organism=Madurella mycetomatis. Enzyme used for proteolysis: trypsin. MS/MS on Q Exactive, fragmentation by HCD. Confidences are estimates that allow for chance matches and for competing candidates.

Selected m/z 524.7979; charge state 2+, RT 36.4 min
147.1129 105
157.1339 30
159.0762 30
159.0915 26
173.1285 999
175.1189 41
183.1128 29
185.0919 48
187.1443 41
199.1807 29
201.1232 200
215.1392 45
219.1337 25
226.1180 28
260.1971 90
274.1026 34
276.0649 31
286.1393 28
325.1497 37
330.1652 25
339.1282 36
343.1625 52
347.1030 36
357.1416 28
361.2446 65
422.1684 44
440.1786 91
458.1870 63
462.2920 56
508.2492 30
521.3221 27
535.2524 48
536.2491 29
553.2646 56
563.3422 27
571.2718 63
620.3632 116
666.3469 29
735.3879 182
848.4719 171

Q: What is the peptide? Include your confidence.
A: SILDGTTTIK
Conf.: firm, 99%

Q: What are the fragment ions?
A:
m/z 147.1129: y1
m/z 260.1971: y2
m/z 361.2446: y3
m/z 462.2920: y4
m/z 563.3422: y5
m/z 620.3632: y6
m/z 735.3879: y7
m/z 848.4719: y8
m/z 201.1232: b2
m/z 183.1128: b2-H2O
m/z 173.1285: a2
m/z 159.0762: int GT
m/z 187.1443: int TI-CO
m/z 215.1392: int TI
m/z 274.1026: int DGT
m/z 286.1393: int LDG

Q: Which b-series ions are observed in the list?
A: b2.

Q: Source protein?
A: 26S proteasome regulatory subunit RPN2 (MMYC01_208463, A0A175VSY7), residues 408 to 417.

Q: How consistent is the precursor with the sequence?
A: Calculated m/z 524.7979 implies an error of +0.1 ppm.

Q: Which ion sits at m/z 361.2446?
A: The m/z 361.2446 peak is y3, meaning the last 3 residues (TIK), charge 1+.